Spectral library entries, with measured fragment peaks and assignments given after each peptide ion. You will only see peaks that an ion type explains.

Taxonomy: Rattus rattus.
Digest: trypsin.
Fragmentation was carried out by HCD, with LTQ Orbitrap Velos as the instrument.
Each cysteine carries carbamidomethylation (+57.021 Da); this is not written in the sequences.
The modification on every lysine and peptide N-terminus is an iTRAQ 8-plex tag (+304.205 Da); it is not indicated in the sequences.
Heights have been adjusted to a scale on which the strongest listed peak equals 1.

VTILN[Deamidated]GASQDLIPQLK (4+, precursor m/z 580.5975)
<pre>
101.071 0.05 = immonium Q
198.124 0.12 = int. PQ-CO
201.124 0.05 = int. LN[Deamidated]-CO
216.098 0.15 = int. SQ
226.119 0.51 = int. PQ
229.118 0.04 = int. LN[Deamidated]
244.093 0.22 = int. QD
305.210 0.14 = cleaved tag
313.115 0.08 = int. SQD-H2O
331.126 0.32 = int. SQD
339.204 0.10 = int. IPQ
357.178 0.08 = int. QDL
376.283 0.06 = a1
386.746 0.15 = y4-NH3^2
395.260 0.49 = y4^2
404.279 0.57 = b1
444.210 0.05 = int. SQDL
451.316 0.60 = y1
487.316 0.52 = b2-H2O
505.326 0.57 = b2
564.400 0.62 = y2
590.416 0.10 = a3
600.401 0.26 = b3-H2O
618.410 0.63 = b3
675.432 0.12 = y3-NH3
692.457 0.09 = y3
731.495 0.34 = b4
789.512 1.00 = y4
846.524 0.09 = b5
902.602 0.04 = y5
903.539 0.14 = b6
974.584 0.15 = b7
1061.606 0.05 = b8
1304.699 0.07 = b10
</pre>
Assignment confidence: 0.99

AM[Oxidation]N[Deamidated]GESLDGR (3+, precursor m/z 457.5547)
<pre>
102.055 0.06 = immonium E
145.061 0.06 = int. N[Deamidated]G-CO
158.092 0.06 = y1-NH3
173.056 0.03 = int. N[Deamidated]G
173.128 0.07 = int. SL-CO
175.119 0.07 = y1
201.122 0.03 = int. SL
215.114 0.04 = y2-NH3
232.140 0.72 = y2
305.209 0.07 = cleaved tag
330.141 0.05 = y3-NH3
347.167 0.26 = y3
348.251 0.06 = a1
376.247 1.00 = b1
459.284 0.07 = b2-CH4SO
460.250 0.10 = y4
523.282 0.12 = b2
529.272 0.05 = y5-H2O
547.283 0.34 = y5
574.310 0.03 = b3-CH4SO
658.314 0.05 = y6-H2O
676.327 0.09 = y6
695.328 0.04 = b4
715.337 0.08 = y7-H2O
733.346 0.20 = y7
830.365 0.07 = y8-H2O
848.374 0.16 = y8
</pre>
Assignment confidence: 0.99

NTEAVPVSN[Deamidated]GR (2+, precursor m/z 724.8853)
<pre>
102.055 0.03 = immonium E
112.087 0.06 = immonium R-NH3
158.093 0.21 = y1-NH3
169.134 0.19 = int. VP-CO
175.119 0.26 = y1
197.129 0.11 = int. VP
215.114 0.18 = y2-NH3
231.098 0.06 = int. TE
232.140 1.00 = y2
284.160 0.06 = int. PVS
302.133 0.03 = int. TEA
329.156 0.03 = y3-H2O
330.141 0.07 = y3-NH3
347.168 0.10 = y3
417.173 0.05 = y4-NH3
419.253 0.18 = b1
434.199 0.03 = y4
492.306 0.03 = a2
502.289 0.04 = b2-H2O
520.301 0.06 = b2
621.348 0.05 = a3
630.320 0.04 = y6
632.320 0.03 = b3-NH3
649.343 0.14 = b3
720.379 0.06 = b4
</pre>
Assignment confidence: 0.99

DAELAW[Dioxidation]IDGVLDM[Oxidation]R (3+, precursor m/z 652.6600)
<pre>
102.055 0.03 = immonium E
158.092 0.02 = y1-NH3
175.119 0.09 = y1
185.129 0.02 = int. LA
229.118 0.04 = int. ID
258.156 0.57 = y2-CH4SO
262.119 0.02 = int. AW[Dioxidation]-CO
272.124 0.04 = int. DGV
286.138 0.02 = int. IDG
290.114 0.09 = int. AW[Dioxidation]
322.154 0.29 = y2
373.183 0.08 = y3-CH4SO
403.197 0.04 = int. LAW[Dioxidation]
420.236 0.32 = b1
437.181 0.10 = y3
463.279 0.04 = a2
486.267 0.16 = y4-CH4SO
491.273 0.21 = b2
550.265 0.21 = y4
585.337 0.05 = y5-CH4SO
592.321 0.11 = a3
620.316 1.00 = b3
642.357 0.41 = y6-CH4SO
649.333 0.03 = y5
705.406 0.09 = a4
706.352 0.18 = y6
733.400 0.51 = b4
757.384 0.43 = y7-CH4SO
776.441 0.02 = a5
786.429 0.02 = b5-H2O
804.440 0.32 = b5
821.383 0.16 = y7
870.467 0.12 = y8-CH4SO
934.468 0.04 = y8
994.511 0.07 = a6
1022.506 0.24 = b6
1088.536 0.02 = y9-CH4SO
</pre>
Assignment confidence: 0.90